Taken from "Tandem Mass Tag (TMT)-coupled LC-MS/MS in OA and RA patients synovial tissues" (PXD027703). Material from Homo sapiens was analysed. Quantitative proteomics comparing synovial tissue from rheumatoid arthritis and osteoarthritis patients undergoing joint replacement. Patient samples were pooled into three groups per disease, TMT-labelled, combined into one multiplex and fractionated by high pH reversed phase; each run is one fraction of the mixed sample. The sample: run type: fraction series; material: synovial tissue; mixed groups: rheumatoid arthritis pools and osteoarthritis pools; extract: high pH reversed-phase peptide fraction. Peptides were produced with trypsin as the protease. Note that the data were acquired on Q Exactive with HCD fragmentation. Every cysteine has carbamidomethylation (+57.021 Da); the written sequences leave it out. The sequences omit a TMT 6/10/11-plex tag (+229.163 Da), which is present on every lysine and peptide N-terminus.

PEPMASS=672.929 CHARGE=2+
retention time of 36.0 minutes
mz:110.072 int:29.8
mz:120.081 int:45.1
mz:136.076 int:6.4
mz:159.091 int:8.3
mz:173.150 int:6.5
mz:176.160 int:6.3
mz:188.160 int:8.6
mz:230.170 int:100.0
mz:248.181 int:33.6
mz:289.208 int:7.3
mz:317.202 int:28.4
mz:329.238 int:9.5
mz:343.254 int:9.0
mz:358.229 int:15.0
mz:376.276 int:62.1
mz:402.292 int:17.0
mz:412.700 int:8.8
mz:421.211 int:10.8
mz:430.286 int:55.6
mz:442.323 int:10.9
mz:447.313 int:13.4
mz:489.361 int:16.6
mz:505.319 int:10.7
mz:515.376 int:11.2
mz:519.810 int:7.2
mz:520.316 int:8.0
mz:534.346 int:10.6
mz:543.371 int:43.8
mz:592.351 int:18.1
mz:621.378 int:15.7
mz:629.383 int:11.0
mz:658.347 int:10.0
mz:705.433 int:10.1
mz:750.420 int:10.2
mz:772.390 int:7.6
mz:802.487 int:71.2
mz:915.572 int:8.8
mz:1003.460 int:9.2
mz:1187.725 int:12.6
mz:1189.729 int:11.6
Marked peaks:
376.276	y1
505.319	y2
592.351	y3
802.487	y5
915.572	y6
317.202	b1
430.286	b2
543.371	b3
289.208	a1
402.292	a2
515.376	a3
230.170	whole tag
First choice: SILLPSEK - 60% / SILPLSEK - 25%
Two adjacent residues could be the other way round.